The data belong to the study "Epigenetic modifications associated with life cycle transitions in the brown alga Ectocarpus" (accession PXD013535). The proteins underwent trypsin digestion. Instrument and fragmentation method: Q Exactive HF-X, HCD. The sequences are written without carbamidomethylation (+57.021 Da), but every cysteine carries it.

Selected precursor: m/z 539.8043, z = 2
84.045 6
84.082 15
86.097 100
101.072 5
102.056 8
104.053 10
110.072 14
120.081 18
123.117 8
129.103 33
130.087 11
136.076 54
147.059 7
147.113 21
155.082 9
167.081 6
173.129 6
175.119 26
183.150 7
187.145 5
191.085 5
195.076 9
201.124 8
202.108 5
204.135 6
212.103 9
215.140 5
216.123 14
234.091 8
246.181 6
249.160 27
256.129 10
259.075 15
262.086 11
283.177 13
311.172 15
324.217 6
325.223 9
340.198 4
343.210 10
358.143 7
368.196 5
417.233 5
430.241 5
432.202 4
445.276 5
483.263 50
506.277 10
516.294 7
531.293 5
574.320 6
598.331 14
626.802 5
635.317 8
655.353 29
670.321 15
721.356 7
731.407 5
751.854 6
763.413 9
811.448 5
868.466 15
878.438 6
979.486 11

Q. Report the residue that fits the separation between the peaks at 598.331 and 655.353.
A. gap=57.022; residue=glycine (G); residue mass=57.021

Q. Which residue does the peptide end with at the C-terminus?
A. Arginine, i.e. R.

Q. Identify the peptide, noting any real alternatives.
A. {"IPGGVGPAPSAR": "high, 99%"}

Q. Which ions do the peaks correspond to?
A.
- y_1, 175.12
- y_4, 430.24
- y_6, 598.33
- y_7, 655.35
- y_9, 811.45
- y_10, 868.47
- y_11^2, 483.26
- a_2, 183.15
- p-NH3^2, 531.29
- int PGG, 212.10
- int APS, 256.13
- int PGGV, 311.17
- int PGGVG, 368.20
- L/I immonium, 86.10

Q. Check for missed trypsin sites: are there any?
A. No.